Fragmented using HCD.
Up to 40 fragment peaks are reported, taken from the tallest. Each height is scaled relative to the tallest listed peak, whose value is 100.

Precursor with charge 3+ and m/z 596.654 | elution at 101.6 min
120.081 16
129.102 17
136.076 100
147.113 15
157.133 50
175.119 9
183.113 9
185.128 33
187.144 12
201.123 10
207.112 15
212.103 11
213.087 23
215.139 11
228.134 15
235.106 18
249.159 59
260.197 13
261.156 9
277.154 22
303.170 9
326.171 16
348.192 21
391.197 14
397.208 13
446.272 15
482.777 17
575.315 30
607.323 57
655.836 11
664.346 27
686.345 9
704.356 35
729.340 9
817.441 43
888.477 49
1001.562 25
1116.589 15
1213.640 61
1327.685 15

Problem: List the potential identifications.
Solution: LAYINPDLALEEKNKG
Reliability: almost certain
Could also be: none

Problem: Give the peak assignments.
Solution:
136.076 → Imm-Y
157.133 → a2
185.128 → b2
207.112 → int AY-CO
212.103 → int NP
213.087 → int PD
228.134 → int IN
235.106 → int AY
249.159 → int YI-CO
277.154 → int YI
326.171 → int PDL
348.192 → b3
391.197 → int YIN
397.208 → int PDLA
446.272 → y4
575.315 → b5
607.323 → y11^2
655.836 → y12-NH3^2
664.346 → y12^2
686.345 → y6-H2O
704.356 → y6
817.441 → y7
888.477 → y8
1001.562 → y9
1116.589 → y10
1213.640 → b11
1327.685 → y12

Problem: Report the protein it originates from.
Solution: Stress-induced-phosphoprotein 1 (STIP1, P31948), residues 352 to 367.

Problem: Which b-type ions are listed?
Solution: b2, b3, b5 and b11.